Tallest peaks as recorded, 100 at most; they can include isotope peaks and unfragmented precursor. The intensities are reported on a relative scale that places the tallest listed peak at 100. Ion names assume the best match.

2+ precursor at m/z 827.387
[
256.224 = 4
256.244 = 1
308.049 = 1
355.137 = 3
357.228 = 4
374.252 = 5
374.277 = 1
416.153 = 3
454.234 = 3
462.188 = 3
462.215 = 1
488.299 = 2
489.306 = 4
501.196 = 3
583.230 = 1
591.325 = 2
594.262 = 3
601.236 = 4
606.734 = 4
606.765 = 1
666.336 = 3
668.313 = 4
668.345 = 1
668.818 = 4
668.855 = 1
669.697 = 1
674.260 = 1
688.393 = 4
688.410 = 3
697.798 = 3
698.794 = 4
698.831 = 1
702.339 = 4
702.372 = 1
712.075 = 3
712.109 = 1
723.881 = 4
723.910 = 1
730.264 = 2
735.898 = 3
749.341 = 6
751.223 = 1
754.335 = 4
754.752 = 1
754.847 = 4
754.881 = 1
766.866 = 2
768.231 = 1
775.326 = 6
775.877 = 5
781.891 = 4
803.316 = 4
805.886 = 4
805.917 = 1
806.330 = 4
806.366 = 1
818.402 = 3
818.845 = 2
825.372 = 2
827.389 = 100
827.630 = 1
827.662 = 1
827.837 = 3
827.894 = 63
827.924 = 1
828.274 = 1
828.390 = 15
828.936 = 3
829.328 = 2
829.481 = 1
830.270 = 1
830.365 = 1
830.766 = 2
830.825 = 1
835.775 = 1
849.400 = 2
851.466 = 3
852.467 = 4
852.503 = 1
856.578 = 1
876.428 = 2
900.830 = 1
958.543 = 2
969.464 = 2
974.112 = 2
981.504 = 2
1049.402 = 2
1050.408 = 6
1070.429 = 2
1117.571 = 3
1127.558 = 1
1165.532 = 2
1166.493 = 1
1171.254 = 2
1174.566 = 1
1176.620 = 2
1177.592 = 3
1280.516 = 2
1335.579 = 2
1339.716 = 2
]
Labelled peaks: 688.39 y6; 851.47 y7; 1117.57 y9; 1174.57 y10; 749.34 y12^2; 674.26 b5; 803.32 b6; 1166.49 b9; 1280.52 b10; 697.80 b11^2; 754.34 b12^2; 462.19 b3-18; 1049.40 b8-18; 827.39 precursor^2
Peptide: (cam)-VYC(cam)GHEYTVNNLK (75%)

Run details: Material from Mus musculus was analysed. Recorded for this sample: method: nanoLC-MS/MS, timsTOF Pro. Peptides were produced with trypsin as the protease.